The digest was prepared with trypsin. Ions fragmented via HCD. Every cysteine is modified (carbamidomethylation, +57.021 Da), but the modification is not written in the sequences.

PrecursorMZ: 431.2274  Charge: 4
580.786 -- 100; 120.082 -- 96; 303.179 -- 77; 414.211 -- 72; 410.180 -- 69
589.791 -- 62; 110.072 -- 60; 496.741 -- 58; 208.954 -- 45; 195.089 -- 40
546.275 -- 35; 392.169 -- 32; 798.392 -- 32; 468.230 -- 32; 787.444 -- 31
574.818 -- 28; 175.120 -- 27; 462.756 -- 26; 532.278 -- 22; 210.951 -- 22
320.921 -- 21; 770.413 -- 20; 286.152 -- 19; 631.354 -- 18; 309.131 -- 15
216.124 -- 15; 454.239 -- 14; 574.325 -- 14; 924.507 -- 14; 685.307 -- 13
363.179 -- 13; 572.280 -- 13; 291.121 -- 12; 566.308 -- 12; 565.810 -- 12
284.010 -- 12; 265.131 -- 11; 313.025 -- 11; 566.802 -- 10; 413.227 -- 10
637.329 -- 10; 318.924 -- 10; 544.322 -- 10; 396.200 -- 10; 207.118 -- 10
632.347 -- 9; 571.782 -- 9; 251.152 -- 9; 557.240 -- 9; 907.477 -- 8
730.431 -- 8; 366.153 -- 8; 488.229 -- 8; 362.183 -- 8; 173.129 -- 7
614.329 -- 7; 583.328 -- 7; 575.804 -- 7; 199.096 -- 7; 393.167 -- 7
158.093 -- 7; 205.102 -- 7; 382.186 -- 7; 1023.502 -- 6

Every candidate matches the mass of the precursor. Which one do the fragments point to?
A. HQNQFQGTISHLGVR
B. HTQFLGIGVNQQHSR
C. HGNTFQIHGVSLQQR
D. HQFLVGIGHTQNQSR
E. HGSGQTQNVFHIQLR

Option C. The b and y ion matches total 1 for A, 1 for B, 18 for C, 1 for D and 2 for E.

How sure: very high
Assigned peaks: y1 (175.120); y2 (303.179); y3 2+ (216.124); y4 (544.322); y5 (631.354); y7 (787.444); y8 (924.507); y8 2+ (462.756); y10 2+ (583.328); b2 (195.089); b3 (309.131); b4 (410.180); b6 (685.307); b7 (798.392); b8 2+ (468.230); b9 2+ (496.741); b10 2+ (546.275); b11 2+ (589.791); y1-NH3 (158.093); y2-NH3 (286.152); y3-H2O (413.227); y3-NH3 (414.211); y5-NH3 (614.329); y7-NH3 (770.413); y8-NH3 (907.477); y8-NH3 2+ (454.239); y10-H2O 2+ (574.325); y10-NH3 2+ (574.818); b3-H2O (291.121); b4-H2O (392.169); b9-NH3 2+ (488.229); b11-H2O 2+ (580.786); b12-H2O 2+ (637.329); a4 (382.186); int IH (251.152); Imm-H (110.072); Imm-F (120.082)